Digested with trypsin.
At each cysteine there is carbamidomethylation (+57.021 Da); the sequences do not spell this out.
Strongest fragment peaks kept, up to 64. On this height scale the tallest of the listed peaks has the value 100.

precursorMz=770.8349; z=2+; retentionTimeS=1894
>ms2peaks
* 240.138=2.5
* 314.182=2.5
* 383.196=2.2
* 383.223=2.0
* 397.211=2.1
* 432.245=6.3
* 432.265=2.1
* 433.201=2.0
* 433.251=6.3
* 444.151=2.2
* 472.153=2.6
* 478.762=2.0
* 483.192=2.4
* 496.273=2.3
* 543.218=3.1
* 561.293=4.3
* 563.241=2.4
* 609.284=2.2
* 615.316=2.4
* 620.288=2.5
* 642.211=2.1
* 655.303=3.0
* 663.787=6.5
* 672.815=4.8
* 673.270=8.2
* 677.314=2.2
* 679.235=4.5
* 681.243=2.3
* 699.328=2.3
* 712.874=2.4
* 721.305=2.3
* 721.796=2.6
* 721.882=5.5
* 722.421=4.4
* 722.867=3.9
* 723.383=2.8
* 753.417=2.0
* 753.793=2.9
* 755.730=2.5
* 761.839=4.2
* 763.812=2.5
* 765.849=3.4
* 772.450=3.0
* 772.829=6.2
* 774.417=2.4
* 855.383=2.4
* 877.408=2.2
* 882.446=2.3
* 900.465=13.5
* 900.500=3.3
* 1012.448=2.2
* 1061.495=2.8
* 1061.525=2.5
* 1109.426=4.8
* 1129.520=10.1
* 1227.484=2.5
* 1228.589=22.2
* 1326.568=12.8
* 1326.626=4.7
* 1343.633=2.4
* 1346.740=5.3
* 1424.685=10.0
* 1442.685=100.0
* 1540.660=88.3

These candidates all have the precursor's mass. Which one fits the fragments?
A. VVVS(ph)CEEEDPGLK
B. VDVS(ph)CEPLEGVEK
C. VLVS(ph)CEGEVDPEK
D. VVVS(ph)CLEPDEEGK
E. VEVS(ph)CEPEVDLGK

Option B.

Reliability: 99%
Peak identities: 1540.660 -> p | 1228.589 -> y_11-H3PO4 | 900.465 -> y_8 | 1326.568 -> y_11 | 1129.520 -> y_10-H3PO4 | 663.787 -> y_11^2 | 432.245 -> y_4 | 1109.426 -> b_9 | 561.293 -> y_5 | 761.839 -> p-H2O^2 | 543.218 -> b_5-H3PO4 | 1227.484 -> y_10 | 1343.633 -> y_12-H3PO4 | 721.305 -> y_12^2 | 882.446 -> y_8-H2O | 383.196 -> b_4-H3PO4 | 397.211 -> internal PLEG | 753.417 -> y_7-H2O